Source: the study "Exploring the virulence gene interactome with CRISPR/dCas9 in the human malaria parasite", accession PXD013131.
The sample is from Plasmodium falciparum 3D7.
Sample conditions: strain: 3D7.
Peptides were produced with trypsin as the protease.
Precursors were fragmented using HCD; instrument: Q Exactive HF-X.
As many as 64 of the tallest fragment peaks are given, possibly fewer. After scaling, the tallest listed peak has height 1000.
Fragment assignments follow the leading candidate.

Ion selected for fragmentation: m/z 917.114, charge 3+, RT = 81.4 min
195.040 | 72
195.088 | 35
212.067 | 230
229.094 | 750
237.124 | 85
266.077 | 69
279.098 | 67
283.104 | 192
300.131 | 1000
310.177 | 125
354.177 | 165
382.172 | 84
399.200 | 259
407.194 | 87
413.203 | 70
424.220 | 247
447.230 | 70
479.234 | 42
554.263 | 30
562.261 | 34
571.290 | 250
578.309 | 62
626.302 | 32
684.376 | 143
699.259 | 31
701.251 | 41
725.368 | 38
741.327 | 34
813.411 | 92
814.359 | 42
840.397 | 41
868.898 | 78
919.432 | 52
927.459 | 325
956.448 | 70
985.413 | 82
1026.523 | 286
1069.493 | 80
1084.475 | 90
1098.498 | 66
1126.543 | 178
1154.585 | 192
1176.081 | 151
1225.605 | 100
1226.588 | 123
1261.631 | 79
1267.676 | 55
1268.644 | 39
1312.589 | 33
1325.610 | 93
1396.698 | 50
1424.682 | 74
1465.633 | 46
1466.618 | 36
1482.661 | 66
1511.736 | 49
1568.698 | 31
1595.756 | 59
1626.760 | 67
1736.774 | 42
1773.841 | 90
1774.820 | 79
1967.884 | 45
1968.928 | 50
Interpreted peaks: int. GH (195.09), b2-NH3 (212.07), b2 (229.09), b3-NH3 (283.10), b3 (300.13), y2 (310.18), b4-NH3 (382.17), b4 (399.20), y3-NH3 (407.19), y3 (424.22), y4-NH3 (554.26), y4 (571.29), y5 (684.38), y6 (813.41), y7 (927.46), y8 (1026.52), y19²⁺ (1126.54), y9 (1154.59), y20²⁺ (1176.08), y21²⁺ (1225.61), y10 (1267.68), y11 (1396.70), b14-NH3 (1465.63), b14 (1482.66), y12 (1511.74), b15 (1595.76), y13 (1626.76), y14 (1773.84), y16 (1967.88)
Peptide: NNAVVGNIGHFDDEIQVNELFNYK
Confidence: almost certain
Intensity explained: 71%
Bond coverage: 18 of 23
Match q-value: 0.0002
From protein: Adenosylhomocysteinase (PFE1050w, P50250)
Measured neutral mass: 2748.320 Da
Residues whose order the peaks leave open: G6-I8, G9-H10, Y23-K24